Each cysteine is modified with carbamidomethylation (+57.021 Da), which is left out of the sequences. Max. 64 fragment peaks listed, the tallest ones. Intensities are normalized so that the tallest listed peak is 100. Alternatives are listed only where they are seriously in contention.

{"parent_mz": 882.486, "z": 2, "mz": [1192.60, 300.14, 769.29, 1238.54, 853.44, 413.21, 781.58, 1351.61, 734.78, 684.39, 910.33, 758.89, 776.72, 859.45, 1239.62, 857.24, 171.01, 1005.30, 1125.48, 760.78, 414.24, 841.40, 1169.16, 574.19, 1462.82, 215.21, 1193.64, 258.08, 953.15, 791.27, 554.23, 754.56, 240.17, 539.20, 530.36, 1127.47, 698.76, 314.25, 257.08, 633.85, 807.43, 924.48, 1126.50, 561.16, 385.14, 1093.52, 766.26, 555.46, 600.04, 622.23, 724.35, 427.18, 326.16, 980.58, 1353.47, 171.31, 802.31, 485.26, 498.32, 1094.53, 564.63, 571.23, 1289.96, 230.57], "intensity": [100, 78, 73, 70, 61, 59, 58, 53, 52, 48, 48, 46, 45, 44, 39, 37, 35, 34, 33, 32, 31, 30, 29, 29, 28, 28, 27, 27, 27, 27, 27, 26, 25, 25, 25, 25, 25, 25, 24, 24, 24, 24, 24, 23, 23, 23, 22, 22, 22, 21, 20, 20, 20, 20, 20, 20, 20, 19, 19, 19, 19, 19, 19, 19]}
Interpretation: VAEIIIQRPGDSPIQQ, 99%
Chemical formula: C77H130N22O25 | Monoisotopic mass: 1762.9577 Da | Intensity explained: 33% | Cleavages seen: 8 of 15 | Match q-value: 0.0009 | Protein: Carboxysome assembly protein CcmM (Tery_3849, Q10XY3) | Protein's organism: Trichodesmium erythraeum | Neutral mass: 1762.957 Da | Stretches of unproven order: V1-A2, Q7-R8, P9-D11, P13-Q16
Peak labels: 1192.60 = b11 | 300.14 = b3 | 1238.54 = y11 | 413.21 = b4 | 1351.61 = y12 | 1239.62 = y11 isotope | 171.01 = b2 | 1125.48 = y10 | 841.40 = y8 | 1193.64 = b11 isotope | 258.08 = y2-NH3 | 554.23 = y5-H2O or y10-H2O 2+ | 257.08 = y2-H2O | 1126.50 = y10 isotope | 385.14 = a4 | 485.26 = y4 | 498.32 = a5

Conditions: Sample: Trichodesmium erythraeum IMS101. Conditions of this sample: strain: IMS101. The peptides result from digestion with trypsin. Recorded on Orbitrap Fusion. Fragment m/z values are accurate only to about 0.5.